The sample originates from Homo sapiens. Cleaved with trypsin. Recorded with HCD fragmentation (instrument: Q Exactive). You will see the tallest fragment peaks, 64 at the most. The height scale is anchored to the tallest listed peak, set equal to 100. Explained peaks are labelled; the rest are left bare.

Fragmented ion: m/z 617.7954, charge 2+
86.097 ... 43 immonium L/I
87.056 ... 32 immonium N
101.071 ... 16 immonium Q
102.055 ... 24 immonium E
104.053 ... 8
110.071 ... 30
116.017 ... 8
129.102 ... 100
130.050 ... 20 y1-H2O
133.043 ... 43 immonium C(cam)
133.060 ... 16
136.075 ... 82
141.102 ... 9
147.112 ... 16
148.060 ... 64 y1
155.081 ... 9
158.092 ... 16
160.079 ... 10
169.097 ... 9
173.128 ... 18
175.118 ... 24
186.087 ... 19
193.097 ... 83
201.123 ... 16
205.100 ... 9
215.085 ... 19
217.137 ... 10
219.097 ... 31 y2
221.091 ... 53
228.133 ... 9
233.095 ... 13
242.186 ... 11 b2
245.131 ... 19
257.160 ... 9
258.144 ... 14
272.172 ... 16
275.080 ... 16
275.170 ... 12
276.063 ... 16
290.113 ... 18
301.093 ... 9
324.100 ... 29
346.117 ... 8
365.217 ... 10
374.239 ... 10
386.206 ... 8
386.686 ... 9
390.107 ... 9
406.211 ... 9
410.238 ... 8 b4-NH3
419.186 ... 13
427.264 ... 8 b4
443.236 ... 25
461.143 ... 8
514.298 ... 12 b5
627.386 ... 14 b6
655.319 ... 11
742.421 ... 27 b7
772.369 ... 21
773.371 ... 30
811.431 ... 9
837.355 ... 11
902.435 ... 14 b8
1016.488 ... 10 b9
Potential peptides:
  KLGQSLDC[Carbamidomethyl]NAE, high, 99%
Molecular formula: C49H83N15O20S | Error: +8.3 ppm | Share of listed intensity explained: 29% | Bonds covered: 8 of 10 | Protein: Kininogen-1 (KNG1, P01042) | Organism: Homo sapiens | Neutral mass: 1233.576 Da